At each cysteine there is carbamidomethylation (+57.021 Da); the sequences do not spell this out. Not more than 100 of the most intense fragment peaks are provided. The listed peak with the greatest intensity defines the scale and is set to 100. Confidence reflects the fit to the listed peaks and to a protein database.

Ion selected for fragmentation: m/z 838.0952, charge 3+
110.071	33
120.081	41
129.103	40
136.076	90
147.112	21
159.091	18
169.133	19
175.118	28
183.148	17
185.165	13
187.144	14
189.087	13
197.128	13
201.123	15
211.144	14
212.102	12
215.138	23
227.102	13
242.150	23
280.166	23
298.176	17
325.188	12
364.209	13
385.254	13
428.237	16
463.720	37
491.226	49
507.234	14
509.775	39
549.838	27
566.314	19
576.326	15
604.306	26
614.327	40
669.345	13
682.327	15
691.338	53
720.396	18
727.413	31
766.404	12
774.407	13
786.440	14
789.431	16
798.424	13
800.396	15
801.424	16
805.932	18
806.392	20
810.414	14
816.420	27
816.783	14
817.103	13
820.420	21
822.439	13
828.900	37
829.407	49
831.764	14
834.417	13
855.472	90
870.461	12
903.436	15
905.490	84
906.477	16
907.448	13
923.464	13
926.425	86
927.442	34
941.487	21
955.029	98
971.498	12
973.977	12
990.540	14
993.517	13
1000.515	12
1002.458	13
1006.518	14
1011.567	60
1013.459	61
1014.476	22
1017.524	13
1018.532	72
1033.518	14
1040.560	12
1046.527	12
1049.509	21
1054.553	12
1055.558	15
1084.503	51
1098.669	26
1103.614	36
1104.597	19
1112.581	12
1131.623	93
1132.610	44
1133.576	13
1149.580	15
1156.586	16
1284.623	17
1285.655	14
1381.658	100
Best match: RESGALLQYLPSLASPCANHATR - near certain
Theoretical neutral mass: 2511.2652 Da
Error: -0.6 ppm
Explained intensity: 47%
Fragment annotation:
y13	1381.658
b10	1131.623
b8	855.472
Imm-Y	136.076
y8	926.425
b9	1018.532
y9	1013.459
y13^2	691.338
y10	1084.503
y15^2	829.407
b6	614.327
b9^2	509.775
y8^2	463.720
Imm-H	110.071
b7	727.413
y1	175.118
LQ internal	242.150
LPS-H2O internal	280.166
y15-H2O^2	820.420
b10^2	566.314
LPS internal	298.176
LP-CO internal	183.148
y12	1284.623
b8^2	428.237
y13-H2O^2	682.327
SL internal	201.123
y9^2	507.234
LP internal	211.144
a9	990.540
y18^2	1006.518
y19-NH3^2	1033.518
y6	669.345
b7^2	364.209
b9-H2O	1000.515

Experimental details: The sample: run type: standard. Method used for fragmentation: HCD. No biological sample was used; the peptides were synthesised.